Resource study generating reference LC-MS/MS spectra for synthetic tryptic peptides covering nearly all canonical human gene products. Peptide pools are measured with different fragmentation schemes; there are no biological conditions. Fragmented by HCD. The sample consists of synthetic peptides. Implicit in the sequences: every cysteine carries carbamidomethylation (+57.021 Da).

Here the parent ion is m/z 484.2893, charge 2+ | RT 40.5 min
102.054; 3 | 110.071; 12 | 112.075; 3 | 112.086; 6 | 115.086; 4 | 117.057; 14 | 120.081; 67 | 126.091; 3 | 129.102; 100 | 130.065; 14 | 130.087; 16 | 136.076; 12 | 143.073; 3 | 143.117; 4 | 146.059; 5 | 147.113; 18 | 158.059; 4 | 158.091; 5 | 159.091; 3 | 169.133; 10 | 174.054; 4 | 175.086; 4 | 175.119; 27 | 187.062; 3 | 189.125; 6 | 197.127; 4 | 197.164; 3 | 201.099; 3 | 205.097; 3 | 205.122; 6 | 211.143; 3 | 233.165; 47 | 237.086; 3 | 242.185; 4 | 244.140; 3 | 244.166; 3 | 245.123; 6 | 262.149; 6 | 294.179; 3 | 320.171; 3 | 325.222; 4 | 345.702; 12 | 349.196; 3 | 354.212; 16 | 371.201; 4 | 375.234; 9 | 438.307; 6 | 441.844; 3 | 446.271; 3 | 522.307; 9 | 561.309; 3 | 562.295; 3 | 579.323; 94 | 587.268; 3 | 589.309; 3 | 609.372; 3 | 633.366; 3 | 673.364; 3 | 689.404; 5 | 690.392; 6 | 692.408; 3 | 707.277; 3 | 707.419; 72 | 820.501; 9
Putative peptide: FIKGFISR
Certainty: 99%
Mods: none
Calculated monoisotopic mass: 966.5651 Da
Precursor error: -1.1 ppm
Share of listed intensity explained: 57%
Bond coverage: 7 of 7
Order not shown by the fragments: none
Identified fragments: y(1) (175.119) | y(2) (262.149) | y(3) (375.234) | y(4) (522.307) | y(5) (579.323) | y(6) (707.419) | y(6)^2 (354.212) | y(7) (820.501) | b(4) (446.271) | y(1)-17 (158.091) | y(2)-18 (244.140) | y(2)-17 (245.123) | y(5)-18 (561.309) | y(5)-17 (562.295) | y(6)-17 (690.392) | y(6)-17^2 (345.702) | b(6)-17 (689.404) | a(2) (233.165) | int(GF) (205.097) | int(IK) (242.185) | Imm-R-17 (112.086) | Imm-F (120.081)